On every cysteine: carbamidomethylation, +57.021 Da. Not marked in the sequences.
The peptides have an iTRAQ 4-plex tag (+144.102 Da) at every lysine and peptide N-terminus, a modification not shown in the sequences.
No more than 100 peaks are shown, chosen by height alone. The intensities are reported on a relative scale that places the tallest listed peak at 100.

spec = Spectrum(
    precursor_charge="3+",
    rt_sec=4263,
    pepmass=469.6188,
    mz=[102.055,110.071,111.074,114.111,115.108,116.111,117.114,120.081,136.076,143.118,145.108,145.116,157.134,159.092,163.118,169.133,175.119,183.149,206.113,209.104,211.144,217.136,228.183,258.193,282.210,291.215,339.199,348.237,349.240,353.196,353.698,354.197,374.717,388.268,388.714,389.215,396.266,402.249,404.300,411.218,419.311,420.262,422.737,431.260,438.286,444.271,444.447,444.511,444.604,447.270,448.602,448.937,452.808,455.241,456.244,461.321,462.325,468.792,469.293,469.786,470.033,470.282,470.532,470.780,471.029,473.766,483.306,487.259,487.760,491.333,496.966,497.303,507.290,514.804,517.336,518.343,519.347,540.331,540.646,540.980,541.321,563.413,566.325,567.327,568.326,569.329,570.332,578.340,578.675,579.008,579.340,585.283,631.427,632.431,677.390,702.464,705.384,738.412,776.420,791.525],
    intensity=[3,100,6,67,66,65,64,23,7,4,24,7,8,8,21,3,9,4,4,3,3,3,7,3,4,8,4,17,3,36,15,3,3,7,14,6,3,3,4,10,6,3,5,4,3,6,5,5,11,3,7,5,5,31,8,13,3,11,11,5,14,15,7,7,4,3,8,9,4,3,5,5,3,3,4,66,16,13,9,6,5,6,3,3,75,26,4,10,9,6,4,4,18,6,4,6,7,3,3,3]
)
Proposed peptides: {"FYIHAIGIGK": "99%"}
Chemical formula: C63[13C]6H107N15[15N]2O14
Monoisotopic mass: 1405.8325 Da
Error: +1.4 ppm
Protein: Serine protease FAM111A (FAM111A, Q96PZ2)
Location: 184-193
Measured neutral mass: 1405.835 Da
Order taken from the database: F1-Y2
Peak labels: y1 (291.215) | y2 (348.237) | y3 (461.321) | y4 (518.343) | y5 (631.427) | y6 (702.464) | y7^2 (420.262) | b2 (455.241) | b3 (568.326) | b4 (705.384) | b4^2 (353.196) | b5 (776.420) | b5^2 (388.714) | b7^2 (473.766) | a3 (540.331) | a4 (677.390) | internal HA (209.104) | Imm-H (110.071) | Imm-F (120.081) | Imm-Y (136.076) | reporter (114.111) | reporter (115.108) | reporter (116.111) | reporter (117.114) | Imm-H 13C (111.074) | y2 13C (349.240) | b4^2 13C (353.698) | b4^2 13C2 (354.197) | b5^2 13C (389.215) | b2 13C (456.244) | y3 13C (462.325) | y4 13C (519.347) | b3 13C (569.329) | b3 13C2 (570.332) | y5 13C (632.431)

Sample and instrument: The sample under study is from Homo sapiens. Sample details: strain: HCT116; material: cells; health: colorectal cancer; itraq mix: metastatic clone (116, 117) vs non-metastatic parent clone (114, 115). Proteins were digested with trypsin. Acquired on LTQ Orbitrap Velos.